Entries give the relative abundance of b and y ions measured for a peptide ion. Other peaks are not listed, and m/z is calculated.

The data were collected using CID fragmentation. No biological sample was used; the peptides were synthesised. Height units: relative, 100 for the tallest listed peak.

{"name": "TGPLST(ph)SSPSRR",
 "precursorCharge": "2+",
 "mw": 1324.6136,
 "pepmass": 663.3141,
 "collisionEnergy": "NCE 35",
 "mass": [256.129,331.220,345.188,369.213,418.252,456.245,479.211,515.305,535.753,576.258,584.280,602.337,612.790,637.259,689.369,724.291,811.323,870.383,908.376,957.415,995.408,1151.509],
 "abundance": [4,1,1,8,3,9,6,42,36,6,75,36,23,13,100,1,2,15,3,16,1,11],
 "assignment": ["b3","y2","y6(2+)","b4","y3","b5","y8(2+)","y4","y9(2+)","b11(2+)","y10(2+)","y5","y11(2+)","b6","y6","b7","b8","y7","b9","y8","b10","b11"]}

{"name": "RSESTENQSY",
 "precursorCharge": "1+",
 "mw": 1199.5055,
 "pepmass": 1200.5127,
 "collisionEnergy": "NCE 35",
 "mass": [373.183,460.215,561.263,690.305,741.305,804.348,828.337,932.407,957.380,1019.439,1044.412],
 "abundance": [18,6,10,100,4,35,2,21,5,40,2],
 "assignment": ["b3","b4","b5","b6","y6","b7","y7","b8","y8","b9","y9"]}

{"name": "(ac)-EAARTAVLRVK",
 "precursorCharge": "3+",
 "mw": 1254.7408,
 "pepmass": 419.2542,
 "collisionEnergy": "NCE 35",
 "mass": [307.721,402.282,471.814,505.791,507.333,515.366,542.851,555.325,571.283,614.435,642.321],
 "abundance": [3,1,2,2,12,7,100,4,1,4,4],
 "assignment": ["y5(2+)","y3","y8(2+)","b9(2+)","y9(2+)","y4","y10(2+)","b10(2+)","b5","y5","b6"]}

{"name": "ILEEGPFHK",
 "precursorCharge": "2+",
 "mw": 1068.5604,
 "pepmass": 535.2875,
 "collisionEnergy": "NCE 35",
 "mass": [227.175,264.650,284.172,293.161,356.218,357.682,422.203,431.240,462.235,478.745,485.261,528.293,542.282,585.314,639.335,714.357,786.403,843.400,923.462,956.484],
 "abundance": [32,4,5,15,11,5,23,3,4,58,22,19,3,38,3,38,4,100,23,11],
 "assignment": ["b2","y4(2+)","y2","y5(2+)","b3","y6(2+)","y7(2+)","y3","b8(2+)","y8(2+)","b4","y4","b5","y5","b6","y6","b7","y7","b8","y8"]}

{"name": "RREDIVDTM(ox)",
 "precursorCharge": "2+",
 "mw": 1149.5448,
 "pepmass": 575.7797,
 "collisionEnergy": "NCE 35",
 "mass": [267.101,279.143,313.210,335.685,382.128,385.219,442.733,493.257,557.279,594.280,884.458],
 "abundance": [5,5,3,1,1,3,100,3,12,4,5],
 "assignment": ["y2","b4(2+)","b2","b5(2+)","y3","b6(2+)","b7(2+)","b8(2+)","b4","y5","b7"]}

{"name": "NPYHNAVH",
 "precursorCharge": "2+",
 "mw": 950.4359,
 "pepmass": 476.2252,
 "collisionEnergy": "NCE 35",
 "mass": [156.077,212.103,255.145,289.146,326.182,370.677,375.166,398.690,419.204,440.225,512.225,577.284,697.305,740.347,796.374],
 "abundance": [65,8,8,3,3,73,19,16,100,19,8,43,8,16,68],
 "assignment": ["y1","b2","y2","y5(2+)","y3","y6(2+)","b3","b7(2+)","y7(2+)","y4","b4","y5","b6","y6","b7"]}

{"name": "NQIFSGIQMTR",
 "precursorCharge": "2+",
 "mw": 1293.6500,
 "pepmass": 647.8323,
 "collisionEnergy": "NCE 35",
 "mass": [243.109,276.167,356.193,407.207,503.261,526.781,535.266,590.293,705.371,760.399,792.403,888.457,939.472,1019.498,1052.556,1120.546],
 "abundance": [28,5,39,13,15,3,24,13,28,12,44,7,100,6,59,4],
 "assignment": ["b2","y2","b3","y3","b4","y9(2+)","y4","b5","y6","b7","y7","b8","y8","b9","y9","b10"]}

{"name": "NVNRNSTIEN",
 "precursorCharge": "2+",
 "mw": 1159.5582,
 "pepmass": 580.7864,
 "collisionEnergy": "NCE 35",
 "mass": [214.119,262.103,375.187,393.696,450.238,474.231,476.235,484.263,514.760,523.765,563.267,598.306,677.310,685.338,786.385,833.411,899.469,947.454,1028.512],
 "abundance": [6,28,12,1,7,3,6,7,78,6,21,7,3,9,22,4,100,26,30],
 "assignment": ["b2","y2","y3","b7(2+)","b8(2+)","y8(2+)","y4","b4","b9(2+)","y9(2+)","y5","b5","y6","b6","b7","y7","b8","y8","b9"]}

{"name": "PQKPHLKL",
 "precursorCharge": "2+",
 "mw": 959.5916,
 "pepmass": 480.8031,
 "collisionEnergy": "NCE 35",
 "mass": [226.119,260.197,351.208,354.214,368.247,373.281,415.256,432.277,451.266,510.340,588.325,607.393,701.409,735.488,829.504,863.546],
 "abundance": [30,13,8,11,5,7,100,3,1,4,10,36,18,30,17,4],
 "assignment": ["b2","y2","b6(2+)","b3","y6(2+)","y3","b7(2+)","y7(2+)","b4","y4","b5","y5","b6","y6","b7","y7"]}

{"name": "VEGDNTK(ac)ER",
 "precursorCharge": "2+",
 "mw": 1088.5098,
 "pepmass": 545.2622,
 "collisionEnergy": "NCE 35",
 "mass": [175.119,229.118,286.140,304.162,345.182,401.167,431.207,458.206,474.267,495.728,515.210,575.315,616.257,689.358,786.363,804.385,861.406,915.405,990.449],
 "abundance": [3,28,4,8,2,7,11,3,12,16,10,11,1,16,2,7,100,3,4],
 "assignment": ["y1","b2","b3","y2","y5(2+)","b4","y7(2+)","b8(2+)","y3","y8(2+)","b5","y4","b6","y5","b7","y6","y7","b8","y8"]}

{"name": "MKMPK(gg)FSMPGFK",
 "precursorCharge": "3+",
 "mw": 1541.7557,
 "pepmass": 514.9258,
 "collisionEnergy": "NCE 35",
 "mass": [224.631,244.622,260.143,290.152,294.181,333.668,351.203,365.691,391.183,407.202,439.225,448.255,482.741,488.236,528.271,548.261,576.797,579.296,596.787,625.298,642.317,666.328,698.832,706.365,730.374,813.396,877.442,964.474,1095.515],
 "abundance": [6,2,25,2,3,1,7,30,30,14,41,87,21,20,15,31,83,30,3,2,100,71,15,83,11,38,4,2,1],
 "assignment": ["y4(2+)","b4(2+)","b2","y5(2+)","y2","y6(2+)","y3","b5(2+)","b3","y7(2+)","b6(2+)","y4","b7(2+)","b4","y8(2+)","b8(2+)","y9(2+)","y5","b9(2+)","b10(2+)","y10(2+)","y6","b11(2+)","y11(2+)","b5","y7","b6","b7","b8"]}

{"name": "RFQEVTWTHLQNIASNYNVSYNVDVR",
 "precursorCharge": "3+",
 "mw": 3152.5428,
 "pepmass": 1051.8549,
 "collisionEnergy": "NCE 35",
 "mass": [389.214,488.283,533.270,561.278,593.294,602.326,614.801,649.836,660.346,713.865,715.339,750.857,761.394,765.389,770.886,827.428,852.421,862.947,864.421,906.463,928.450,947.473,951.489,963.484,984.992,1065.532,1102.038,1104.046,1151.572,1185.580,1195.088,1197.085,1228.596,1247.609,1276.620,1297.143,1298.664,1333.641,1342.639,1361.665,1383.175,1425.694,1426.723,1429.671,1440.689,1490.223,1499.228,1500.708,1540.766,1613.792,1653.850,1724.887,1727.835,1855.893,1968.977],
 "abundance": [4,2,3,7,14,9,1,17,10,27,6,1,10,9,35,72,47,55,3,13,2,22,14,30,4,23,22,11,59,14,5,4,21,8,8,6,16,8,16,2,17,1,5,42,100,12,1,48,2,8,3,3,10,6,2],
 "assignment": ["y3","y4","y9(2+)","b4","b9(2+)","y5","y10(2+)","b10(2+)","b5","b11(2+)","y12(2+)","y13(2+)","b6","y6","b12(2+)","b13(2+)","y7","b14(2+)","y15(2+)","b15(2+)","y16(2+)","b7","y8","b16(2+)","y17(2+)","y9","b18(2+)","y19(2+)","b19(2+)","b9","b20(2+)","y20(2+)","y10","y21(2+)","b21(2+)","y22(2+)","b10","b22(2+)","y11","y23(2+)","b23(2+)","y24(2+)","b11","y12","b24(2+)","b25(2+)","y25(2+)","y13","b12","y14","b13","b14","y15","y16","y17"]}

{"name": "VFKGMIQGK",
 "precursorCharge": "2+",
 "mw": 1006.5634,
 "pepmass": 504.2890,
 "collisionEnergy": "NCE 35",
 "mass": [147.113,204.134,247.144,332.193,375.239,381.221,431.236,432.261,445.277,454.755,563.301,576.317,633.339,676.385,761.434,804.444,861.465,908.502],
 "abundance": [2,5,10,4,4,78,1,4,10,49,7,7,100,6,63,8,13,3],
 "assignment": ["y1","y2","b2","y3","b3","y7(2+)","b8(2+)","b4","y4","y8(2+)","b5","y5","y6","b6","y7","b7","b8","y8"]}